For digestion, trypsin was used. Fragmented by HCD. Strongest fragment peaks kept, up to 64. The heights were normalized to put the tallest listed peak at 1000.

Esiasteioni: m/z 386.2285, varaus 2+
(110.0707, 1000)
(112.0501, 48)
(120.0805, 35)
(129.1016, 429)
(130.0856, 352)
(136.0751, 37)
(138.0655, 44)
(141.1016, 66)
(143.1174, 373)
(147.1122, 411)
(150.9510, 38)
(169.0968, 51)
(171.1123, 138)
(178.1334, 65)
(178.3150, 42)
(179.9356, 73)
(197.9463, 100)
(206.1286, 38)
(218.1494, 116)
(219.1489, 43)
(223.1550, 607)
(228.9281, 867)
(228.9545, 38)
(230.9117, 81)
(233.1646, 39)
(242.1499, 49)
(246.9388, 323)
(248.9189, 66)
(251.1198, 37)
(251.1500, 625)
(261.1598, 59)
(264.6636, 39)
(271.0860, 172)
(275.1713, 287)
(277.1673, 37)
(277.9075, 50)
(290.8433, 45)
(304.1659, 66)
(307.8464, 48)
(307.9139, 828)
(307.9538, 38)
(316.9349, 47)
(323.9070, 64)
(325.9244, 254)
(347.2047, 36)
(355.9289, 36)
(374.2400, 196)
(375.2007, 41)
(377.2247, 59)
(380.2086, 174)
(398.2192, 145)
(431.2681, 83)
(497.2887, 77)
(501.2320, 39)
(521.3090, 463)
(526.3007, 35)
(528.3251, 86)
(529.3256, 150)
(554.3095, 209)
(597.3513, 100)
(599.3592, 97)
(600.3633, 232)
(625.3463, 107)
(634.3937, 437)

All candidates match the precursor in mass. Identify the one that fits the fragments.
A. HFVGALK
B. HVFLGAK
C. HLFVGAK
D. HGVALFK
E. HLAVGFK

HLFVGAK, labeled C. Matches (b and y ions) = 3 for A, 7 for B, 12 for C, 3 for D and 6 for E.

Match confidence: 99%
Peak assignments:
110.0707 → immonium H
120.0805 → immonium F
129.1016 → y1-H2O
130.0856 → y1-NH3
147.1122 → y1
218.1494 → y2
223.1550 → a2
251.1500 → b2
261.1598 → y5^2+
275.1713 → y3
304.1659 → internal FVG
374.2400 → y4
375.2007 → internal FVGA
377.2247 → precursor-H2O^2+
380.2086 → b3-H2O
398.2192 → b3
497.2887 → b4
521.3090 → y5
554.3095 → b5
597.3513 → a6
625.3463 → b6
634.3937 → y6